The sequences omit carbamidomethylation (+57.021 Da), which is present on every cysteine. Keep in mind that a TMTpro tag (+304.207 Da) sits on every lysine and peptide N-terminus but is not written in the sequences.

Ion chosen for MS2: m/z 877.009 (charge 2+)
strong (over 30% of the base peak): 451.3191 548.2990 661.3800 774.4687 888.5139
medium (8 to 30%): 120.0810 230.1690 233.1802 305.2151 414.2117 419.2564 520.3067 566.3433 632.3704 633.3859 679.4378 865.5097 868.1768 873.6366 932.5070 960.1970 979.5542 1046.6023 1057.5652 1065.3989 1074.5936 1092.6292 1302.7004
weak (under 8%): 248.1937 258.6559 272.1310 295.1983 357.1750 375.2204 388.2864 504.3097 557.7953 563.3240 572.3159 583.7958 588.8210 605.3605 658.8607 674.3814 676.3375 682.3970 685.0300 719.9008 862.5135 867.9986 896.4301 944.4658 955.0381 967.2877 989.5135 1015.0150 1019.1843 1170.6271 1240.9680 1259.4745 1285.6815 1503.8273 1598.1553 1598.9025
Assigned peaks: 305.2151 is tag ion; 414.2117 is internal INW; 419.2564 is b1; 451.3191 is y1; 520.3067 is a2; 548.2990 is b2; 566.3433 is y2; 633.3859 is a3; 661.3800 is b3; 679.4378 is y3; 774.4687 is b4; 865.5097 is y4; 867.9986 is p-H2O²⁺; 888.5139 is b5; 979.5542 is y5; 1057.5652 is b6-NH3; 1074.5936 is b6; 1092.6292 is y6; 1285.6815 is b8-NH3; 1302.7004 is b8
Peptide matches:
- NEIINWLDK (0.99)
Molecular formula: C68[13C]14H131N15[15N]4O22 | Taxon: Homo sapiens | Neutral mass: 1752.003 Da | Specificity: one end was not made by the enzyme | Order not shown by the fragments: none

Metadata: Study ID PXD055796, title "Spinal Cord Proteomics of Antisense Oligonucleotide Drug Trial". Sampled organism(s): Homo sapiens. The sample: run type: fraction series; material: spinal cord tissue; extract: high-pH reversed-phase peptide fraction; fraction: 05. Proteolysis was carried out with trypsin. MS2 spectra: HCD, acquired on Orbitrap Astral.